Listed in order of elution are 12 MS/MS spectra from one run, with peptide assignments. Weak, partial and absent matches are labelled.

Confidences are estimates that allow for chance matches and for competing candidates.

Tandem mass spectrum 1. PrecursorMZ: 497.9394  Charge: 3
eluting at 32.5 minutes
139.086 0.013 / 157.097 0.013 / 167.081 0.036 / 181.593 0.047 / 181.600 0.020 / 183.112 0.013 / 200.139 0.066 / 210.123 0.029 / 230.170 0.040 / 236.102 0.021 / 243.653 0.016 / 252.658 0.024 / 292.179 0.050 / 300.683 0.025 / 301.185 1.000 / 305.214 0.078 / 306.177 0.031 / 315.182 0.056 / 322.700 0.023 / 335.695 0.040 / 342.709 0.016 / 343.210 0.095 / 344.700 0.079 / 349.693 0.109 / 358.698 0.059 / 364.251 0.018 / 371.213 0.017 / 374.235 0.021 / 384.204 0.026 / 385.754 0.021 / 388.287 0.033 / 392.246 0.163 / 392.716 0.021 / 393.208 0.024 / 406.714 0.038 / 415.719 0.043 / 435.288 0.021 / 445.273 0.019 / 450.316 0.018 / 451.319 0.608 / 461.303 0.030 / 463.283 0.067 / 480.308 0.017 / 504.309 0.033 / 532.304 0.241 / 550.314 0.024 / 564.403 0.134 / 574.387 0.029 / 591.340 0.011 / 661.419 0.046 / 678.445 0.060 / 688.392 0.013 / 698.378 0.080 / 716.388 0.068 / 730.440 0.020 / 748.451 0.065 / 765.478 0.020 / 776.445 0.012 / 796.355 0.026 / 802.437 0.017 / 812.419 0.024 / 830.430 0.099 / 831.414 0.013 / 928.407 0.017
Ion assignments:
mz,ion
451.319,y1 +K[+304.2071]
564.403,y2 +I
678.445,y3 +N
765.478,y4 +S
392.246,b1 +[+304.2071]-S
463.283,b2 +A
928.407,b6
661.419,y3-17
748.451,y4-17
374.235,y4-18(2+)
445.273,b2-18
532.304,b3-98
716.388,b5-98
796.355,b5-18
830.430,b6-98
364.251,a1
435.288,a2
305.214,whole tag
Peptide matches:
1) [+304.2071]-SAS[+79.9663]PSNIK[+304.2071] 0.99

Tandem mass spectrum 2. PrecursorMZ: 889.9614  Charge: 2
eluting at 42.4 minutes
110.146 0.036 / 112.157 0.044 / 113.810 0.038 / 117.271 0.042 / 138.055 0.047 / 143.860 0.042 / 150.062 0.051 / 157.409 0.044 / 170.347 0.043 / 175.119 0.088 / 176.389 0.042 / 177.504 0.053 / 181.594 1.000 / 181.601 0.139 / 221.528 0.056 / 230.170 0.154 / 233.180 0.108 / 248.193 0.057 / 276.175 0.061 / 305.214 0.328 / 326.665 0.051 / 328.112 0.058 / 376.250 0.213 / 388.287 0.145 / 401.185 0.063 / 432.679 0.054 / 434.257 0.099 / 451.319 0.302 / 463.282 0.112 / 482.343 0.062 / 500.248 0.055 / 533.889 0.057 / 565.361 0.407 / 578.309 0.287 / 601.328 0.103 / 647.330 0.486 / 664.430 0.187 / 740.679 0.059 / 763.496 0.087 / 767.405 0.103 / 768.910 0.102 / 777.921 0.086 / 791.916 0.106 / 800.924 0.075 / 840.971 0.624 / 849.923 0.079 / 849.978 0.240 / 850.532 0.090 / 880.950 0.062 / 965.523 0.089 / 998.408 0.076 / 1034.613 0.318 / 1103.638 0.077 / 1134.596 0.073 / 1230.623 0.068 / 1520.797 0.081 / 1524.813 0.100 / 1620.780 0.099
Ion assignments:
mz,ion
451.319,y1 +K[+304.2071]
565.361,y2 +N
664.430,y3 +V
763.496,y4 +V
850.532,y5 +S
1034.613,y7 +PS
376.250,b1 +[+304.2071]-A
463.282,b2 +S
578.309,b3 +D
1103.638,y8-98
647.330,b4-98
998.408,b7-18
1230.623,b10-98
840.971,precursor-98(2+)
880.950,precursor-18(2+)
305.214,whole tag
Peptide matches:
1) [+304.2071]-ASDS[+79.9663]PSSVVNK[+304.2071] 0.99

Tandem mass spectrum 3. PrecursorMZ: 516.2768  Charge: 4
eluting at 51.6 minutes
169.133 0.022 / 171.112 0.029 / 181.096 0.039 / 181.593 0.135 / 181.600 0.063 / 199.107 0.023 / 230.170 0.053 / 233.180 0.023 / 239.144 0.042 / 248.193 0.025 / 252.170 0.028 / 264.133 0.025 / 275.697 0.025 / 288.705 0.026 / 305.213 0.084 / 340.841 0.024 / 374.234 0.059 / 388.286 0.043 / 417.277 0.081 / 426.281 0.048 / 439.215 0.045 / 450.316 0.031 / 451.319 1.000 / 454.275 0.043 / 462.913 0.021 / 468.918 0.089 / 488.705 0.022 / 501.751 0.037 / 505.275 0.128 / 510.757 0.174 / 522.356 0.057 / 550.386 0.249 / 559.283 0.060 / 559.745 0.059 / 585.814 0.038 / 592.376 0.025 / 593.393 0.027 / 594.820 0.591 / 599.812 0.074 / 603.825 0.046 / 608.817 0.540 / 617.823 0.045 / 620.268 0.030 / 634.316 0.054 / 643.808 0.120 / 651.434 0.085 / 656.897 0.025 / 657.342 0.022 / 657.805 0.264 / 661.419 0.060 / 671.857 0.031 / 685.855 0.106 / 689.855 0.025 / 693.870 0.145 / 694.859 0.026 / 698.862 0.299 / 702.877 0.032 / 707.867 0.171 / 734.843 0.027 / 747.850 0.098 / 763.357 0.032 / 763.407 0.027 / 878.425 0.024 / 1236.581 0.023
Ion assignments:
mz,ion
451.319,y1 +K[+304.2071]
550.386,y2 +V
275.697,y2(2+)
651.434,y3 +T
559.745,b6(2+)
657.805,b8(2+) +PV
592.376,y8-18(2+)
656.897,y9-18(2+)
505.275,b2-98
634.316,b3-98
763.357,b4-98
510.757,b6-98(2+)
559.283,b7-98(2+)
608.817,b8-98(2+)
657.342,b9-98(2+)
707.867,b10-98(2+)
747.850,b10-18(2+)
171.112,int(PT-28)
181.096,int(PT-18)
199.107,int(PT)
454.275,int(TRPV)
305.213,whole tag
Peptide matches:
1) [+304.2071]-S[+79.9663]MEETRPVPTVK[+304.2071] 0.95
2) [+304.2071]-SMEET[+79.9663]RPVPTVK[+304.2071] 0.05

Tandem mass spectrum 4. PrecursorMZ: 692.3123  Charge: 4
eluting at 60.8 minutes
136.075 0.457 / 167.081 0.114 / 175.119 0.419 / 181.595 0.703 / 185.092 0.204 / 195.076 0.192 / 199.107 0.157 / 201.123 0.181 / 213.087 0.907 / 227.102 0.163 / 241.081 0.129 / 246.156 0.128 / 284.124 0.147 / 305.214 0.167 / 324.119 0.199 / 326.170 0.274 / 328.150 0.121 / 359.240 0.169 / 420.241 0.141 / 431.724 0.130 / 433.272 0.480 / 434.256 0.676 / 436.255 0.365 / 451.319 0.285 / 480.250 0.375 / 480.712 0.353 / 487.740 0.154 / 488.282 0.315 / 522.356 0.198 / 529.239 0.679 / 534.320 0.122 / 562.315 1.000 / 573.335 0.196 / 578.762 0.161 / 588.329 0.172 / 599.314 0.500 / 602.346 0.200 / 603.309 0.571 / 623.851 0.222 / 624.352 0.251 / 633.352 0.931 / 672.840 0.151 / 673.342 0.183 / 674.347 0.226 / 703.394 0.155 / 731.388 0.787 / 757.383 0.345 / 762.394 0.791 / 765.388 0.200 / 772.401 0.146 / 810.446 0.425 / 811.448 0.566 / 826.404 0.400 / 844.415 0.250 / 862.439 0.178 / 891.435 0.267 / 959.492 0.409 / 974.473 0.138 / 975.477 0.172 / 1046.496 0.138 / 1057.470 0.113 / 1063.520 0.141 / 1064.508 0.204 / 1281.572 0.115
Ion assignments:
mz,ion
175.119,y1 +R
246.156,y2 +A
359.240,y3 +L
488.282,y4 +E
603.309,y5 +D
674.347,y6 +A
433.272,b1 +[+304.2071]-Q
562.315,b2 +E
633.352,b3 +A
762.394,b4 +E
891.435,b5 +E
1063.520,b7 +TA
757.383,y7-98
844.415,y8-98
1064.508,y10-98
974.473,b6-18
1046.496,b7-17
534.320,a2
284.124,int(APD)
326.170,int(PDL)
136.075,imm(Y)
305.214,whole tag
Peptide matches:
1) [+304.2071]-QEAEETAPDLSEGYST[+79.9663]ADELAR 0.80
2) [+304.2071]-QEAEETAPDLSEGYS[+79.9663]TADELAR 0.10

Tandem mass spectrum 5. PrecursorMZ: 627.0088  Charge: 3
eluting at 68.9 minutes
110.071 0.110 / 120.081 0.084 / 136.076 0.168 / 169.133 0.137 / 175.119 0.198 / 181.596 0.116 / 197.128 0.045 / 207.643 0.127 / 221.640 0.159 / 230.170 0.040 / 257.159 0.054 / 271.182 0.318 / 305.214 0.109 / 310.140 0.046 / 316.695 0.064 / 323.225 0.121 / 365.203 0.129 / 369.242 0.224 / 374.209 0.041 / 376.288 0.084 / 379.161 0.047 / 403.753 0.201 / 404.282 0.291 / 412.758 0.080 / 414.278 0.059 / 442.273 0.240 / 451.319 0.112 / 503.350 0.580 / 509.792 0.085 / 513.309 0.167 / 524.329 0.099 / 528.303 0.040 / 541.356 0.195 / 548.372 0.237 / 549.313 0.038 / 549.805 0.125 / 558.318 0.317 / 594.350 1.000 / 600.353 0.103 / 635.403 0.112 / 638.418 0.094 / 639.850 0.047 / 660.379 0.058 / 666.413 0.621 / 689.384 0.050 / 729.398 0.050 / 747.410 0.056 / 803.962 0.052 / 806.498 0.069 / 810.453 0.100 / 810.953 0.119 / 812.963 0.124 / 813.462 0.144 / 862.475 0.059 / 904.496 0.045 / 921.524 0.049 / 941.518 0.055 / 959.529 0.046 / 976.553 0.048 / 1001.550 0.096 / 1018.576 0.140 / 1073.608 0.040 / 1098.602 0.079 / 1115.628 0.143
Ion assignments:
mz,ion
175.119,y1 +R
541.356,y4 +PLR
271.182,y4(2+)
369.242,y6(2+) +PV
404.282,b1 +[+304.2071]-V
503.350,b2 +V
666.413,b3 +Y
524.329,y4-17
806.498,y7-98
403.753,y7-98(2+)
921.524,y8-98
1018.576,y9-98
509.792,y9-98(2+)
1115.628,y10-98
558.318,y10-98(2+)
639.850,y11-98(2+)
689.384,y12-98(2+)
803.962,b12-98(2+)
376.288,a1
638.418,a3
594.350,precursor-98(3+)
169.133,int(PV-28)
197.128,int(PV)
310.140,int(PPD)
136.076,imm(Y)
305.214,whole tag
Peptide matches:
1) [+304.2071]-VVYPPDS[+79.9663]PVPLRR 0.99

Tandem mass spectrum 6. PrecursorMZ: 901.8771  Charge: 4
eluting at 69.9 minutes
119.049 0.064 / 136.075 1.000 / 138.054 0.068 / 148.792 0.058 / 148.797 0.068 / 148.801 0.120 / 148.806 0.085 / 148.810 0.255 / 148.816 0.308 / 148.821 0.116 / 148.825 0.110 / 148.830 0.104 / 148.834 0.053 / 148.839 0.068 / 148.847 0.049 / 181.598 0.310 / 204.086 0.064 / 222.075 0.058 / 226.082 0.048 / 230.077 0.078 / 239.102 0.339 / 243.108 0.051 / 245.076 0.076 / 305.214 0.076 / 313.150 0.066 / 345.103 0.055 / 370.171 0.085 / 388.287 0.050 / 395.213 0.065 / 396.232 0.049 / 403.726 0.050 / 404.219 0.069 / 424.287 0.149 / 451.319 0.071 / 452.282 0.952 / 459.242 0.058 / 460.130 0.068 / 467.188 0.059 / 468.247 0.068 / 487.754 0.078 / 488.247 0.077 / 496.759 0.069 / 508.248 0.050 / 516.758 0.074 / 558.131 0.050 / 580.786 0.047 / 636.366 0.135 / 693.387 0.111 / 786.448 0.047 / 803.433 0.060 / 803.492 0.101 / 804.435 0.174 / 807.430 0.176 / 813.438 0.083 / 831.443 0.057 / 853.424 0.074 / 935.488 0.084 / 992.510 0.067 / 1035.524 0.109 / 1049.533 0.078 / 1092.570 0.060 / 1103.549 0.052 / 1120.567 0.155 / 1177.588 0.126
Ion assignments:
mz,ion
239.102,y2 +YG
452.282,b1 +[+304.2071]-F
636.366,b3 +PS
693.387,b4 +G
807.430,b5 +N
935.488,b6 +Q
992.510,b7 +G
1049.533,b8 +G
1120.567,b9 +A
1177.588,b10 +G
1103.549,b9-17
424.287,a1
1092.570,a9
230.077,int(DN)
243.108,int(NQ)
245.076,int(ED)
313.150,int(PSQ)
345.103,int(DND)
370.171,int(GPSQ)
460.130,int(DNDD)
136.075,imm(Y)
305.214,whole tag
Peptide matches:
1) [+304.2071]-FPSGNQGGAGPSQGSGGGTGGS[+79.9663]VYTEDNDDDLYG 0.25
2) [+304.2071]-FPSGNQGGAGPSQGS[+79.9663]GGGTGGSVYTEDNDDDLYG 0.20
3) [+304.2071]-FPSGNQGGAGPS[+79.9663]QGSGGGTGGSVYTEDNDDDLYG 0.15
4) [+304.2071]-FPSGNQGGAGPSQGSGGGTGGSVYT[+79.9663]EDNDDDLYG 0.10

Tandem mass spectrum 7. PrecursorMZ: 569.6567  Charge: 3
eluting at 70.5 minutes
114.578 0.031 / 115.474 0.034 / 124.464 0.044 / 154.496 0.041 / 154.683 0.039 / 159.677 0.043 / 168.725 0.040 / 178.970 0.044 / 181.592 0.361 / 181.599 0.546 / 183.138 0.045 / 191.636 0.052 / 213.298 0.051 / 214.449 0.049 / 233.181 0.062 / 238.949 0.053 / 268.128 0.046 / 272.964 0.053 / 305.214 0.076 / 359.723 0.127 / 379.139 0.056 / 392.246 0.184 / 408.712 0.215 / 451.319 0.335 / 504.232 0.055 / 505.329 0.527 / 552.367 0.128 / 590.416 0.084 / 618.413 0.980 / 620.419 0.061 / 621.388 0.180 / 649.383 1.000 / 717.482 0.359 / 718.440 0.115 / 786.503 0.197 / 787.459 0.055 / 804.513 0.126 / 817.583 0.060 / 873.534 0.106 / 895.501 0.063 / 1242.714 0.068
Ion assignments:
mz,ion
451.319,y1 +K[+304.2071]
552.367,y2 +T
408.712,y4(2+) +PS[+79.9663]
392.246,b1 +[+304.2071]-S
505.329,b2 +L
618.413,b3 +L
717.482,b4 +V
804.513,b5 +S
621.388,y3-98
718.440,y4-98
359.723,y4-98(2+)
786.503,b5-18
873.534,b6-18
590.416,a3
305.214,whole tag
Peptide matches:
1) [+304.2071]-SLLVSSPS[+79.9663]TK[+304.2071] 0.98

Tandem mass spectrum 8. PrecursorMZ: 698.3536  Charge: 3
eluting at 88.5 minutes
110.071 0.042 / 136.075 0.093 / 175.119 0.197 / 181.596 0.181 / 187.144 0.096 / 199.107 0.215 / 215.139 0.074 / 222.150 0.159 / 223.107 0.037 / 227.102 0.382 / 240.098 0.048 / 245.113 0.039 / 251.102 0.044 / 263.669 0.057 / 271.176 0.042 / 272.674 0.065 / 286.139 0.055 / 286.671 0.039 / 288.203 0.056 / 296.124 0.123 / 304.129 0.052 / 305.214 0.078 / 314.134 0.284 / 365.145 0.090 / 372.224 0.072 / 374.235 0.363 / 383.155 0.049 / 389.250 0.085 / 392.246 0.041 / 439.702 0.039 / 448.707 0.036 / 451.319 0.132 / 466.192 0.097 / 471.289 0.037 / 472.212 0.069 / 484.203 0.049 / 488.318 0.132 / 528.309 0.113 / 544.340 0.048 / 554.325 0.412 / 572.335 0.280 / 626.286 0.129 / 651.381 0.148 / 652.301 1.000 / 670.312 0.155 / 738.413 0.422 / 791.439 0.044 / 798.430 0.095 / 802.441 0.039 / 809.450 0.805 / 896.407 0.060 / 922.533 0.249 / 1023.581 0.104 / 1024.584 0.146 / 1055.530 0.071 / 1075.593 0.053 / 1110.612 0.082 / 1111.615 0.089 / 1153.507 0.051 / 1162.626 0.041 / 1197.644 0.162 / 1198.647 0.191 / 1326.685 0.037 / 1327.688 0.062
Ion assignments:
mz,ion
175.119,y1 +R
288.203,y2 +L
389.250,y3 +T
488.318,y4 +V
651.381,y5 +Y
738.413,y6 +S
809.450,y7 +A
922.533,y8 +I
1023.581,y9 +T
1110.612,y10 +S
1197.644,y11 +S
1326.685,y12 +E
472.212,b1 +[+304.2071]-S[+79.9663]
670.312,b3 +PT
896.407,b5 +PE
271.176,y2-17
372.224,y3-17
791.439,y7-18
471.289,b2-98
572.335,b3-98
652.301,b3-18
798.430,b5-98
1153.507,b8-18
187.144,int(TI-28)
199.107,int(PT)
215.139,int(TI)
223.107,int(SY-28)
227.102,int(PE)
251.102,int(SY)
296.124,int(PES-18)
314.134,int(PES)
136.075,imm(Y)
305.214,whole tag
1111.615,y10 isotope
1198.647,y11 isotope
Peptide matches:
1) [+304.2071]-S[+79.9663]PTPESSTIASYVTLR 0.99

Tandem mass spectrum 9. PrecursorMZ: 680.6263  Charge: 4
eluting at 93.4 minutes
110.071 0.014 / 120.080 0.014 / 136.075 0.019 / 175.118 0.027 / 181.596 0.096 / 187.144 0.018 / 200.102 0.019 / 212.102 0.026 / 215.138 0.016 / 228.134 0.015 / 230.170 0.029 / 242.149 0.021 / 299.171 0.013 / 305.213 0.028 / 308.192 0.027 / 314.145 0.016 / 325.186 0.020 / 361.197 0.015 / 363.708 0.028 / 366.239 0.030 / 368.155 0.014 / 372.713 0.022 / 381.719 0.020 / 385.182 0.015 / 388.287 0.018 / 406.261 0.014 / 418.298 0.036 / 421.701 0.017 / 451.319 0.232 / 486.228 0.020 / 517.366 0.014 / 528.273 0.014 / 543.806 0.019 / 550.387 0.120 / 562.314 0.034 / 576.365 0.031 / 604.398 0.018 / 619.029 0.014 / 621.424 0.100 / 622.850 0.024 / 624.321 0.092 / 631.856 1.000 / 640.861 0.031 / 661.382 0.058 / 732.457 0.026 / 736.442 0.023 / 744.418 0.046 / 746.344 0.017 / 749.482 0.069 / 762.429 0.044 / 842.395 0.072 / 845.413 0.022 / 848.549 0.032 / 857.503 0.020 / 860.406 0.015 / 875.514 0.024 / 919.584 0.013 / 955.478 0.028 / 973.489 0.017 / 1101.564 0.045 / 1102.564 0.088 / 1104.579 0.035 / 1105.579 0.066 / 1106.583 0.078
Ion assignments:
mz,ion
451.319,y1 +K[+304.2071]
550.387,y2 +V
621.424,y3 +A
749.482,y4 +Q
848.549,y5 +V
919.584,y6 +A
406.261,b1 +[+304.2071]-T
860.406,b5
973.489,b6 +L
604.398,y3-17
732.457,y4-17
1105.579,y18-17(2+)
562.314,b3-98
661.382,b4-98
762.429,b5-98
842.395,b5-18
875.514,b6-98
955.478,b6-18
242.149,int(AAV)
299.171,int(AVQ)
314.145,int(AQN)
385.182,int(AQNA)
305.213,whole tag
Peptide matches:
1) [+304.2071]-TSS[+79.9663]VTLQTITAQNAAVQAVK[+304.2071] 0.50
2) [+304.2071]-TS[+79.9663]SVTLQTITAQNAAVQAVK[+304.2071] 0.45

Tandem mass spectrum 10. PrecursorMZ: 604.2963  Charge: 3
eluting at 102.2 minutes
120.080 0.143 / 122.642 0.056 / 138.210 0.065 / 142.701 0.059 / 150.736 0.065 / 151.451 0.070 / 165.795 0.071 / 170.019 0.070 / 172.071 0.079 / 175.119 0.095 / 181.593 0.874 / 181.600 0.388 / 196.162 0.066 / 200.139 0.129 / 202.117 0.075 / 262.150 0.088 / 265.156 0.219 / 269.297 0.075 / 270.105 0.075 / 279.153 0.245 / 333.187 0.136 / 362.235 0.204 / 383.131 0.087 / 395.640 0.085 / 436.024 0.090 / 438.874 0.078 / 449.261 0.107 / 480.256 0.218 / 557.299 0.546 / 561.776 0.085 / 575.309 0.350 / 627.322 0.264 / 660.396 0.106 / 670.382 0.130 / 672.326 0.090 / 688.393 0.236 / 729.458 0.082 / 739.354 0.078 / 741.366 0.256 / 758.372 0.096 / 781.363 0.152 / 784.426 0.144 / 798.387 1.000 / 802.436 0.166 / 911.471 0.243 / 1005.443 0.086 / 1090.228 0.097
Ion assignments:
mz,ion
175.119,y1 +R
262.150,y2 +S
333.187,y3 +A
480.256,y4 +F
627.322,y5 +F
741.366,y6 +N
798.387,y7 +G
911.471,y8 +L
362.235,b1 +[+304.2071]-G
781.363,y7-17
575.309,b4-98
688.393,b5-98
802.436,b6-98
172.071,int(GN)
120.080,imm(F)
Peptide matches:
1) [+304.2071]-GSS[+79.9663]GLNLGNFFASR 0.95
2) [+304.2071]-GS[+79.9663]SGLNLGNFFASR 0.05

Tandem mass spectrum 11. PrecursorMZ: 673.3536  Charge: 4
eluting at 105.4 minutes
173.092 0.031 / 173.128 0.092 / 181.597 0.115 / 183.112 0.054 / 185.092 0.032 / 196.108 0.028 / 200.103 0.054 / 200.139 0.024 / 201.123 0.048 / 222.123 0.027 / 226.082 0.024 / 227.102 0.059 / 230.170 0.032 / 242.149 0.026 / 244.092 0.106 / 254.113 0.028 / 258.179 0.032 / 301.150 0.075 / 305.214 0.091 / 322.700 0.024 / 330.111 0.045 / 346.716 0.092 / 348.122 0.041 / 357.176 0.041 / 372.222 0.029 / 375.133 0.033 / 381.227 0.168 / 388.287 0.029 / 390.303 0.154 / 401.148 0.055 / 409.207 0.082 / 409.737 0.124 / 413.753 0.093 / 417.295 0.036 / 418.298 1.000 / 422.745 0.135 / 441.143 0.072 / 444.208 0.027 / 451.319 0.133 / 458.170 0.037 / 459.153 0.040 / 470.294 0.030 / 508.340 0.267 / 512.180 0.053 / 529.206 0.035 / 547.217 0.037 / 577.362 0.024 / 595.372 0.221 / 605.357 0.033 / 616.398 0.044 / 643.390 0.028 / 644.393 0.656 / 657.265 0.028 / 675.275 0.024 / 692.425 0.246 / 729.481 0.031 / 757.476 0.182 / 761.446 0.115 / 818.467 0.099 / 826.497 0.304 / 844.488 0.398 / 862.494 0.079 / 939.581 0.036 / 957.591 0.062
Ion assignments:
mz,ion
451.319,y1 +K[+304.2071]
508.340,y2 +G
595.372,y3 +S
692.425,y4 +P
346.716,y4(2+)
418.298,b1 +[+304.2071]-I
644.393,b3 +PE
757.476,b4 +I
957.591,b6 +SI
577.362,y3-18
761.446,y5-98
381.227,y5-98(2+)
862.494,y6-98
826.497,b5-18
939.581,b6-18
390.303,a1
616.398,a3
729.481,a4
173.092,int(TA)
173.128,int(IS-28)
183.112,int(IS-18)
185.092,int(PS)
200.103,int(AQ)
201.123,int(IS)
227.102,int(PE)
242.149,int(IQ)
244.092,int(QD)
301.150,int(TAQ)
330.111,int(DMT-18)
348.122,int(DMT)
357.176,int(IQD)
375.133,int(QDM)
444.208,int(SIQD)
305.214,whole tag
Peptide matches:
1) [+304.2071]-IPEISIQDMTAQVTS[+79.9663]PSGK[+304.2071] 0.98

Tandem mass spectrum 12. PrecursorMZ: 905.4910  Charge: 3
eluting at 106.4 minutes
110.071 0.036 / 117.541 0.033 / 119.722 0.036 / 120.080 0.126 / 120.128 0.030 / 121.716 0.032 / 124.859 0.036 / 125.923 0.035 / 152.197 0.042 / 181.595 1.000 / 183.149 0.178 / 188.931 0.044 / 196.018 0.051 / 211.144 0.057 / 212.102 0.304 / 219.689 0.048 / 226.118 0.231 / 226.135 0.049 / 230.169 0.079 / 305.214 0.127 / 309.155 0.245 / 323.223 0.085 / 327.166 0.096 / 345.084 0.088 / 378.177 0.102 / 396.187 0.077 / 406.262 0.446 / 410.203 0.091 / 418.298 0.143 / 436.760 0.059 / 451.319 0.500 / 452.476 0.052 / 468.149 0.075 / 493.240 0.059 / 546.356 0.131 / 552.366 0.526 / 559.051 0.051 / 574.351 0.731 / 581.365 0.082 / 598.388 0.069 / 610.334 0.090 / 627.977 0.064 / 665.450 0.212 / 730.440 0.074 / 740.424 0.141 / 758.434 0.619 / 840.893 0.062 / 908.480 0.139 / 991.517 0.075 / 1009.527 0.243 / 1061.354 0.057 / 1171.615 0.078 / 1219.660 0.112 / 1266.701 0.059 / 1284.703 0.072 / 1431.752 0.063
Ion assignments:
mz,ion
451.319,y1 +K[+304.2071]
552.366,y2 +T
665.450,y3 +L
908.480,y4 +Y[+79.9663]
1009.527,y5 +T
1219.660,y7 +PI
610.334,y7(2+)
406.262,b1 +[+304.2071]-T
574.351,b3 +PA
758.434,b5 +PS
1171.615,b9
1284.703,b10 +L
991.517,y5-18
740.424,b5-18
1266.701,b10-18
546.356,a3
730.440,a5
183.149,int(LP-28)
211.144,int(LP)
212.102,int(PN)
226.118,int(PQ)
309.155,int(PNP)
327.166,int(PQT)
345.084,int(TY[+79.9663])
410.203,int(PSPQ)
305.214,whole tag
Peptide matches:
1) [+304.2071]-TPAPSPQTSLPNPITY[+79.9663]LTK[+304.2071] 0.99

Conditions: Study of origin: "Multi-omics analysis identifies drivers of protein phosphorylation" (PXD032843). The sample derives from Mus musculus. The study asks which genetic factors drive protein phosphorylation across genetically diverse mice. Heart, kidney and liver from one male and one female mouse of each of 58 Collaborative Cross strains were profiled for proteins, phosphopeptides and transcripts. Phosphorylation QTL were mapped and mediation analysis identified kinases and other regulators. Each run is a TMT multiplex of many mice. Recorded for this sample: strain: Collaborative Cross strains (mixed in multiplex); material: heart; treatment: fasted 6 hours; extract: Fe-NTA phosphopeptide enrichment; multiplexed samples: male and female mice of 58 Collaborative Cross strains plus pooled reference. The proteins had been digested by trypsin. Fragmentation was carried out by HCD.